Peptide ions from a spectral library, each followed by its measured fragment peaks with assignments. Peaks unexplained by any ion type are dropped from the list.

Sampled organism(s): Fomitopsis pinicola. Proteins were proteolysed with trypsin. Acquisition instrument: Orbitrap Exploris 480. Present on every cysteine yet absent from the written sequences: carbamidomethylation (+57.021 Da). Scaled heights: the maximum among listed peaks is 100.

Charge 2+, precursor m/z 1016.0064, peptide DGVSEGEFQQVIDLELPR
- 175.1197 | 56 [y1]
- 244.1305 | 37 [a3]
- 272.1727 | 92 [y2]
- 385.2578 | 66 [y3]
- 627.3827 | 91 [y5]
- 742.4121 | 85 [y6]
- 855.4882 | 85 [y7]
- 954.5700 | 83 [y8]
- 1065.5951 | 58 [y9-NH3]
- 1082.6233 | 69 [y9]
- 1210.6823 | 100 [y10]
- 1357.7455 | 72 [y11]
- 1358.7579 | 83 [y11 13C]
- 1543.8112 | 92 [y13]
Match probability: 0.99

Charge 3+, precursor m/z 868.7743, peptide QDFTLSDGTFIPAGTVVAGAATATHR
- 120.0809 | 37 [imm(F)]
- 175.1198 | 18 [y1]
- 216.0958 | 12 [a2]
- 226.0846 | 10 [b2-H2O]
- 226.1181 | 21 [internal PAG]
- 244.0930 | 29 [b2]
- 327.1669 | 18 [internal PAGT]
- 391.1631 | 11 [b3]
- 474.2037 | 13 [b4-H2O]
- 656.3469 | 17 [y6]
- 690.3749 | 45 [y15++]
- 727.3848 | 14 [y7]
- 746.9174 | 25 [y16++]
- 784.4004 | 67 [y8]
- 855.4413 | 83 [y9]
- 954.5070 | 78 [y10]
- 1094.4919 | 18 [b10-H2O]
- 1095.4639 | 14 [b10-NH3]
- 1154.6222 | 14 [y12]
- 1207.5679 | 26 [b11-H2O]
- 1211.6447 | 15 [y13]
- 1379.7394 | 100 [y15]
- 1551.7108 | 14 [b15]
Match probability: 0.99